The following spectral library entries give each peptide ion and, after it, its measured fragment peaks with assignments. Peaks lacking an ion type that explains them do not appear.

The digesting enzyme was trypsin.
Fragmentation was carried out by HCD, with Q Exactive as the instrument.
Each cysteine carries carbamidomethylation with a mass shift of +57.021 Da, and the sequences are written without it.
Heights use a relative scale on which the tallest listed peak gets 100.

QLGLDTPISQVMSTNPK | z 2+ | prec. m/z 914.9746
1201.615 <84> (y11); 991.486 <58> (y9); 905.974 <38> (parent-H2O(2+)); 677.328 <38> (y6); 611.298 <31> (b6-NH3)
546.286 <44> (y5); 509.271 <34> (b5-H2O); 358.209 <28> (y3); 299.170 <63> (b3); 286.139 <41> (int GLD)
282.143 <26> (b3-NH3); 244.165 <77> (y2); 242.149 <84> (b2); 225.123 <38> (b2-NH3); 224.139 <26> (b2-H2O)
214.155 <100> (a2); 147.112 <34> (y1); 129.102 <36> (y1-H2O); 101.071 <26> (a1)
Probability: 99%

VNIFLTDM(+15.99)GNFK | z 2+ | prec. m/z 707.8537
1088.508 <8> (y9); 1024.512 <10> (y9-CH4SO); 941.437 <10> (y8); 923.417 <2> (y8-H2O); 877.440 <11> (y8-CH4SO)
828.352 <11> (y7); 764.357 <10> (y7-CH4SO); 727.301 <4> (y6); 663.305 <5> (y6-CH4SO); 612.278 <6> (y5)
548.284 <8> (y5-CH4SO); 474.266 <4> (b4); 465.246 <5> (y4); 408.221 <2> (y3); 375.203 <6> (int NIF)
327.203 <19> (b3); 310.175 <2> (b3-NH3); 299.207 <2> (a3); 294.180 <5> (y2); 261.159 <8> (int IF)
233.164 <15> (int IF-CO); 228.134 <5> (int NI); 215.140 <3> (int LT); 214.118 <100> (b2); 200.139 <11> (int NI-CO)
197.128 <3> (int LT-H2O); 197.092 <17> (b2-NH3); 187.144 <2> (int LT-CO); 186.123 <5> (a2); 147.113 <6> (y1)
130.086 <4> (y1-NH3); 129.102 <7> (y1-H2O); 120.081 <21> (imm(F))
Probability: 99%

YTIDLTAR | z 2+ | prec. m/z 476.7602
789.442 <14> (y7); 688.396 <34> (y6); 575.314 <30> (y5); 460.286 <28> (y4); 347.203 <7> (y3)
342.204 <2> (int IDL); 265.118 <9> (b2); 247.106 <8> (b2-H2O); 246.154 <2> (y2); 237.122 <32> (a2)
229.116 <2> (int ID); 215.138 <4> (int TI); 201.123 <3> (int ID-CO); 197.128 <7> (int TI-H2O); 187.143 <13> (int TI-CO)
175.118 <14> (y1); 173.090 <2> (int TA); 158.092 <3> (y1-NH3); 136.075 <100> (imm(Y))
Probability: 99%

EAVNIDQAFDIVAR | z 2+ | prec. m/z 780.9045
1261.640 <23> (y11); 1147.606 <21> (y10); 1034.521 <100> (y9); 919.494 <37> (y8); 902.463 <17> (y8-NH3)
791.442 <37> (y7); 720.404 <33> (y6); 573.333 <22> (y5); 509.268 <15> (b5-H2O); 458.306 <45> (y4)
414.195 <21> (b4); 396.187 <17> (b4-H2O); 345.223 <28> (y3); 343.160 <11> (int NID); 315.129 <10> (int DQA)
300.154 <12> (b3); 282.144 <22> (b3-H2O); 246.156 <25> (y2); 244.092 <12> (int DQ); 228.133 <36> (int NI)
214.117 <61> (int VN); 201.086 <86> (b2); 200.139 <57> (int NI-CO); 186.123 <13> (int VN-CO); 183.075 <25> (b2-H2O)
175.118 <43> (y1); 173.091 <36> (a2); 171.112 <25> (int AV); 143.117 <31> (int AV-CO); 120.081 <79> (imm(F))
102.055 <16> (a1); 101.071 <13> (imm(Q))
Probability: 99%

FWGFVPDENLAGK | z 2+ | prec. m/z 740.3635
1146.572 <18> (y11); 942.486 <13> (y9); 843.417 <69> (y8); 826.393 <5> (y8-NH3); 746.358 <5> (y7)
640.291 <8> (int PDENLA); 637.311 <5> (b5); 631.338 <10> (y6); 569.253 <13> (int PDENL); 538.241 <5> (b4)
510.248 <13> (a4); 502.295 <8> (y5); 490.242 <6> (int WGFV); 456.172 <14> (int PDEN); 422.212 <5> (y8(2+))
391.175 <45> (b3); 388.255 <6> (y4); 342.129 <12> (int PDE); 334.154 <38> (b2); 306.159 <53> (a2)
304.165 <12> (int GFV); 275.170 <10> (y3); 242.150 <5> (int LAG); 213.086 <10> (int PD); 205.096 <10> (int GF)
204.134 <9> (y2); 197.128 <6> (int VP); 187.107 <12> (y2-NH3); 186.122 <6> (y2-H2O); 185.128 <6> (int LA)
185.092 <5> (int PD-CO); 177.102 <6> (int GF-CO); 159.091 <26> (imm(W)); 157.133 <5> (int LA-CO); 147.112 <14> (y1)
130.086 <7> (y1-NH3); 129.102 <20> (y1-H2O); 120.081 <100> (imm(F)); 102.055 <6> (imm(E))
Probability: 99%